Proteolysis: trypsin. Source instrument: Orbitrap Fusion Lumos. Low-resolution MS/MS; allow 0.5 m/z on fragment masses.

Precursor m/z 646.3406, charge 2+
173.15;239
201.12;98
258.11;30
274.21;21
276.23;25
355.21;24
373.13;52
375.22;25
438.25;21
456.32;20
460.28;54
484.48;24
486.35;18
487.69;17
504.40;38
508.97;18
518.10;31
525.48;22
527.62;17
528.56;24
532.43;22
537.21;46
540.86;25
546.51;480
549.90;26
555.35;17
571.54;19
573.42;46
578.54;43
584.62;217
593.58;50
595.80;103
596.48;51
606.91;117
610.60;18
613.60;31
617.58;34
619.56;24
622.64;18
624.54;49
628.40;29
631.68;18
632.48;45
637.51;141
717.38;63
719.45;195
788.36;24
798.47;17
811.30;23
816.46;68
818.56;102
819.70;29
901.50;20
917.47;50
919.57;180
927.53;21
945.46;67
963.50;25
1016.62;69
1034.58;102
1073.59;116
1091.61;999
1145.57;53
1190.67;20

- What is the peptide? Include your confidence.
  #1 TVGDTVSKEVEK, secure

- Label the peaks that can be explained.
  {"y2 +EK": 276.23, "y3 +V": 375.22, "y4 +E": 504.40, "y5 +K": 632.48, "y6 +S": 719.45, "y7 +V": 818.56, "y8 +T": 919.57, "y8 2+": 460.28, "y9 +D": 1034.58, "y10 +G": 1091.61, "y10 2+": 546.51, "y11 +V": 1190.67, "y11 2+": 595.80, "b2 +TV": 201.12, "b4 +GD": 373.13, "b6 +TV": 573.42, "b8 +SK": 788.36, "b9 +E": 917.47, "b11 +VE": 1145.57, "y4-H2O": 486.35, "y8-H2O": 901.50, "y10-H2O": 1073.59, "b4-H2O": 355.21, "b5-H2O": 456.32, "b6-H2O": 555.35, "a2": 173.15, "precursor-H2O 2+": 637.51, "y7 isotope": 819.70}

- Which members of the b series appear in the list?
  b2, b4, b6, b8, b9 and b11.

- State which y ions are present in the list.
  y2, y3, y4, y5, y6, y7, y8, y9, y10 and y11.

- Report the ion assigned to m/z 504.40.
  m/z 504.40 corresponds to y4, i.e. the last 4 residues (EVEK), charge 1+.

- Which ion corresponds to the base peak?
  Ion: y10. m/z: 1091.61. Corresponds to the last 10 residues (GDTVSKEVEK), charge 1+.